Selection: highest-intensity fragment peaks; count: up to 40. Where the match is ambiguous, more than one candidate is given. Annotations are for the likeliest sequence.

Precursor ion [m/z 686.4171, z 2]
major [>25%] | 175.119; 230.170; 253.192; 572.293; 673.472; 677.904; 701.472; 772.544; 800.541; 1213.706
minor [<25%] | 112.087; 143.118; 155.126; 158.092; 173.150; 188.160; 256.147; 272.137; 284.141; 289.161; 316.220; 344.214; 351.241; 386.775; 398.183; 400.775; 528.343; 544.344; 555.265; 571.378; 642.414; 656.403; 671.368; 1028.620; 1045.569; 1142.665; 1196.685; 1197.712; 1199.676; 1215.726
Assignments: 175.119 is y1 +R; 289.161 is y2 +N; 572.293 is y4 +PW; 671.368 is y5 +V; 1028.620 is y6 +K(tmt); 344.214 is b1 +(tmt)-N; 701.472 is b2 +K(tmt); 800.541 is b3 +V; 1197.712 is b6 +PWN; 158.092 is y1-17; 272.137 is y2-17; 555.265 is y4-17; 316.220 is a1; 673.472 is a2; 772.544 is a3; 677.904 is precursor-17^2+; 256.147 is internal PW-28; 284.141 is internal PW; 398.183 is internal PWN; 112.087 is immonium R-17; 230.170 is intact tag
Plausible peptides:
1) (tmt)-NK(tmt)VPWNR, probability 95%
Modifications: a TMT 6/10/11-plex tag on the N-terminus and a TMT 6/10/11-plex tag on K2 | Theoretical neutral mass: 1370.8188 Da | Error: +0.6 ppm | Intensity explained: 64% | Bonds covered: 5 of 6 | From protein: Mitogen-activated protein kinase 1 (MAPK1, P28482) | Taxon: Homo sapiens | Precursor neutral mass: 1370.820 Da

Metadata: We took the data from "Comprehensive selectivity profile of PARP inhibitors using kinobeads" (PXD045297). The sample analysed here came from Homo sapiens. The sample: material: lysate mix of HEK293, K-562, HepG2 cells and placenta; method: kinobeads pull-down, TMT labelled. The digest was prepared with trypsin.